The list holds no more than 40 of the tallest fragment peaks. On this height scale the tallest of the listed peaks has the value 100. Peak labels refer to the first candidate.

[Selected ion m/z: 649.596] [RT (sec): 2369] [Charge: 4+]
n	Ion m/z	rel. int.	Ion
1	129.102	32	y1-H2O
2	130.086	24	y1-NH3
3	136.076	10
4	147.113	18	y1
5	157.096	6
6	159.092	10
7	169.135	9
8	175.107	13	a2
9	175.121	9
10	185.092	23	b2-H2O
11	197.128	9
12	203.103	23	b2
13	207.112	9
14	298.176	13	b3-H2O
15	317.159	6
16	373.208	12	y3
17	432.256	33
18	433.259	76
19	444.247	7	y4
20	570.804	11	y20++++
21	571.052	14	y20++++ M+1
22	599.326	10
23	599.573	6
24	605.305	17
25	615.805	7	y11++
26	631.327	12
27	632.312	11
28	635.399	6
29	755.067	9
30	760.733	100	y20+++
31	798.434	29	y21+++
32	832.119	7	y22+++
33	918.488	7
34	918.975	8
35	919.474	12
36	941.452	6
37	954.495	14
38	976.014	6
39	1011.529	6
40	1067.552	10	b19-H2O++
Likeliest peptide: TTLPERPLTEVKAETRAEEAPEK [strong, 90%]
Formula: C111H187N31O40; Bond coverage: 7 of 22; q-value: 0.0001; Protein: Serine/threonine-protein phosphatase 1 regulatory subunit 10 (PPP1R10, Q96QC0); Location: 168-190; Residues the ladder does not order: P4-K12, A13-E19, P21-E22

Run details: Taxonomy: Homo sapiens. Nuclear extracts (5 mg) immunoprecipitated with mNeonGreen-Trap magnetic agarose beads, on-bead trypsin/LysC digestion, C18 StageTip desalting; label-free nanoLC-MS/MS on Orbitrap Exploris 480. Sample details: strain: HEK-293T; material: nuclear extract; extract: mNeonGreen-Trap immunoprecipitation. enzyme=trypsin. The peptide ions were fragmented by HCD; the mass spectrometer was Orbitrap Exploris 480.